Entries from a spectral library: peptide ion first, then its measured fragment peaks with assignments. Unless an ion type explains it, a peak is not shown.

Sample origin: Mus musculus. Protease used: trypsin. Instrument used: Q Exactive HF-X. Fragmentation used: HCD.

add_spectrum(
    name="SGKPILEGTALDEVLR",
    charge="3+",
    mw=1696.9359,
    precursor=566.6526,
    ions={175.119: (33.4, "y1"), 324.228: (5.7, "internal PIL"), 358.161: (10.2, "internal LDE"), 387.273: (12.2, "y3"), 408.240: (25.9, "y7++"), 483.295: (12.3, "b5"), 516.315: (25.9, "y4"), 596.379: (16.0, "b6"), 631.341: (73.1, "y5"), 656.363: (20.8, "y12-NH3++"), 725.417: (10.1, "b7"), 744.422: (53.4, "y6"), 782.448: (10.4, "b8"), 815.471: (100.0, "y7"), 865.476: (8.1, "b9-H2O"), 954.520: (7.7, "b10"), 973.534: (8.7, "y9"), 1084.565: (2.3, "y10-H2O"), 1197.657: (2.2, "y11-H2O"), 1198.638: (2.1, "y11-NH3")}
)
Match confidence: 0.99

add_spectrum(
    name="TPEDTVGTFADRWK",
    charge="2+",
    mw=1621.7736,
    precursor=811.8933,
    ions={120.081: (50.9, "imm(F)"), 129.102: (94.4, "y1-H2O"), 147.113: (27.9, "y1"), 171.113: (46.5, "a2"), 199.108: (47.8, "b2"), 201.124: (12.3, "internal TV"), 227.102: (20.6, "internal PE"), 310.139: (12.0, "b3-H2O"), 328.150: (20.2, "b3"), 333.192: (10.7, "y2"), 342.130: (43.3, "internal PED"), 425.166: (19.0, "b4-H2O"), 443.179: (60.1, "b4"), 489.293: (34.8, "y3"), 526.213: (20.9, "b5-H2O"), 544.224: (25.9, "b5"), 590.806: (7.4, "y10++"), 625.281: (18.4, "b6-H2O"), 648.317: (12.5, "y11++"), 675.359: (18.5, "y5"), 752.372: (18.5, "y13-H2O++"), 761.370: (48.1, "y13++"), 802.890: (34.1, "precursor-H2O++"), 923.476: (22.0, "y7"), 962.489: (12.1, "y8-H2O"), 963.478: (12.4, "y8-NH3"), 980.495: (100.0, "y8"), 1079.565: (29.6, "y9"), 1134.495: (4.0, "b11"), 1162.598: (2.6, "y10-H2O"), 1180.609: (23.8, "y10"), 1277.632: (3.3, "y11-H2O"), 1295.635: (22.2, "y11"), 1424.679: (15.0, "y12"), 1476.682: (2.3, "b13")}
)
Match confidence: 0.99